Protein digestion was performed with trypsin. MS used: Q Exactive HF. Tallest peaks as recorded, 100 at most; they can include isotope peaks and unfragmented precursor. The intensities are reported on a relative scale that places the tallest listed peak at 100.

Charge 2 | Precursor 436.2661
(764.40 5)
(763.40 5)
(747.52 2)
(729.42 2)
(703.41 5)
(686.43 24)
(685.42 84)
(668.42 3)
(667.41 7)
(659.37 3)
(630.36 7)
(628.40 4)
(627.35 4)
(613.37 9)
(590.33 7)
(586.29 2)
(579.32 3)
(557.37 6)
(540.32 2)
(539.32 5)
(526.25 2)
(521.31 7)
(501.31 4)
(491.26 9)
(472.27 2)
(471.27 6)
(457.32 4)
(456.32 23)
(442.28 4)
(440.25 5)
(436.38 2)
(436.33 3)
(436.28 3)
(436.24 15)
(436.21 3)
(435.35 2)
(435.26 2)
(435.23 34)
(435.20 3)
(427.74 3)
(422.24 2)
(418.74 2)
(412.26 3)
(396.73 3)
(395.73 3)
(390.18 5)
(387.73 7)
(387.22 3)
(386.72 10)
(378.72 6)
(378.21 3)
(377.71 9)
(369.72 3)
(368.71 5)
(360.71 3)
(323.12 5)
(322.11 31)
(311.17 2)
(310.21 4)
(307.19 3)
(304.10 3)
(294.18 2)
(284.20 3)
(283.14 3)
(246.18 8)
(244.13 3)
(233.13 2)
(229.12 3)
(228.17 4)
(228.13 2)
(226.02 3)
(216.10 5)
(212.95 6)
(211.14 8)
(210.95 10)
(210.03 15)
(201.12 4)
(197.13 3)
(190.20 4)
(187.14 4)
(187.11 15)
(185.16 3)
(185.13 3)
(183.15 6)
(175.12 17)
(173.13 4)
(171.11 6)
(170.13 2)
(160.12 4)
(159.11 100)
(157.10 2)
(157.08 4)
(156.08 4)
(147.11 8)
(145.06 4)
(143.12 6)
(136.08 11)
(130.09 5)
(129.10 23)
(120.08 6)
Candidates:
1. SVGATPIVK (0.99)
Mods: none; Elemental formula: C39H70N10O12; Error: +0.2 ppm; Share of listed intensity explained: 43%; Precursor neutral mass: 870.518 Da; Stretches of unproven order: S1-V2, P6-I7
Peak assignments:
y1-H2O 129.10
y1-NH3 130.09
y1 147.11
a2 159.11
a2 isotope 160.12
b2 187.11
internal VGA 228.13
y2-H2O 228.17
b3 244.13
y2 246.18
internal PIV 310.21
y4 456.32
y4 isotope 457.32
y5 557.37
y6 628.40
y7-H2O 667.41
y7-H2O isotope 668.42
y7 685.42
y7 isotope 686.43